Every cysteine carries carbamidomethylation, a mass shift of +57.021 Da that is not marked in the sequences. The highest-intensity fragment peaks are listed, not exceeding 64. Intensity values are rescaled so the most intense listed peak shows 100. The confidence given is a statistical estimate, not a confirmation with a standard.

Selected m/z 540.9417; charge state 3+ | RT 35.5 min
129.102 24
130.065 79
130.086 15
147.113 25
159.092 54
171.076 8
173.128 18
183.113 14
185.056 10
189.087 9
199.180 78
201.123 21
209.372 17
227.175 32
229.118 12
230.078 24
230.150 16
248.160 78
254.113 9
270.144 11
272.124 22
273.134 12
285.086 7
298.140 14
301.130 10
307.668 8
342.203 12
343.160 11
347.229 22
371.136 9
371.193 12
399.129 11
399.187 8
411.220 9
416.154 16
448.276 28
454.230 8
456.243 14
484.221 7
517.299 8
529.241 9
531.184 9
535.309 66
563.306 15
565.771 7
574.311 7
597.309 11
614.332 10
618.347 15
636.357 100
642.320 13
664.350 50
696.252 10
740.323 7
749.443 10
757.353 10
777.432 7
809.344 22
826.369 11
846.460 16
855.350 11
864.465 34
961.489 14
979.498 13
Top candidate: LLDNWDS[Formyl]LTSTVTK (0.70); else LLDNWDSLT[Formyl]STVTK (0.15); else other (0.15)
Precursor neutral mass: 1619.803 Da
What each peak is, assuming the first: y1-H2O at 129.102; y1-NH3 at 130.086; y1 at 147.113; immonium W at 159.092; int TS-H2O at 171.076; int TV-CO at 173.128; int TV-H2O at 183.113; int TS at 189.087; a2 at 199.180; int TV at 201.123; b2 at 227.175; int LD at 229.118; int DN at 230.078; y2-H2O at 230.150; y2 at 248.160; int NW-CO at 273.134; int NW at 301.130; b3 at 342.203; int LDN at 343.160; y3 at 347.229; int DNW at 416.154; y4 at 448.276; b4 at 456.243; y5-H2O at 517.299; int LDNW at 529.241; int DNWD at 531.184; y5 at 535.309; a5 at 614.332; y6-H2O at 618.347; y6 at 636.357; b5 at 642.320; b6-NH3 at 740.323; y7 at 749.443; b6 at 757.353; y8-H2O at 846.460; b7-NH3 at 855.350; y8 at 864.465; y9-H2O at 961.489; y9 at 979.498

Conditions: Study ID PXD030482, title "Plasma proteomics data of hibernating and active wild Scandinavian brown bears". The sample was prepared from Ursus arctos arctos. The sample: material: blood plasma (EDTA); extract: 50K MWCO filter permeate. The protein sample was treated with trypsin for digestion. Spectra were acquired by HCD fragmentation; the instrument was Q Exactive HF.